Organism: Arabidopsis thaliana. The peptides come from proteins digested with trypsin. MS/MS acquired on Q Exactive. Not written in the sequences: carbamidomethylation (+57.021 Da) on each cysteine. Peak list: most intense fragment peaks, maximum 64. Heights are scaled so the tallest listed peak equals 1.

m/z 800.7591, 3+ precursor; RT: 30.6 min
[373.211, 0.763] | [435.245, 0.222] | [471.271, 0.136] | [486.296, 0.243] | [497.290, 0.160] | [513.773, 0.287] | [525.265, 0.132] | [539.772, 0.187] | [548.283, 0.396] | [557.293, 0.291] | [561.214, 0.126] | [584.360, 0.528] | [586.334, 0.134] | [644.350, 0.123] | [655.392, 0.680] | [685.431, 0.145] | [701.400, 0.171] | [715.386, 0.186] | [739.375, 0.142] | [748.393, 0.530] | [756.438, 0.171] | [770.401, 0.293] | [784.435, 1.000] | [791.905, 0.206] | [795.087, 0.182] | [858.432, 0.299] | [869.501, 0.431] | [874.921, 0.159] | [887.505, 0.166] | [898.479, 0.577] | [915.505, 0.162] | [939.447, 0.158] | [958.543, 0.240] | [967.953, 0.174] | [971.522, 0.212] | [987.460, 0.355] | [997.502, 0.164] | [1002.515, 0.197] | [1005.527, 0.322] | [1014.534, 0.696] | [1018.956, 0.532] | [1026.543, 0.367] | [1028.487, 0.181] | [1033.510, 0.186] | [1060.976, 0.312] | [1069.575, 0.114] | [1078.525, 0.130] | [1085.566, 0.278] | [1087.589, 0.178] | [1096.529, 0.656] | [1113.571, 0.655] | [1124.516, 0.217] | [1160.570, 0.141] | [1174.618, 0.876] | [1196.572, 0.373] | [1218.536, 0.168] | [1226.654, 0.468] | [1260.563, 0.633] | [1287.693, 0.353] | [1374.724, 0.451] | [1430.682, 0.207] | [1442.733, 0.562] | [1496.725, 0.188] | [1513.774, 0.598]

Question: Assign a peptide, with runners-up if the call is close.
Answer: RVSAGLAENQSLSEAWSKIPEK
Est. probability: 99%
Other possibilities: none

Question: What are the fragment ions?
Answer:
373.211  y3
471.271  b5
486.296  y4
513.773  b10 2+
548.283  b11-H2O 2+
557.293  b11 2+
584.360  b6
644.350  y11 2+
655.392  b7
756.438  a8
784.435  b8
795.087  precursor-NH3 3+
869.501  y7-H2O
887.505  y7
898.479  b9
958.543  y8
1005.527  b19-H2O 2+
1014.534  b19 2+
1026.543  b10
1069.575  y9-H2O
1087.589  y9
1113.571  b11
1174.618  y10
1226.654  b12
1287.693  y11
1374.724  y12
1442.733  b14
1513.774  b15

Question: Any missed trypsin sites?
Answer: Yes; the enzyme missed 2, after R1 and K18.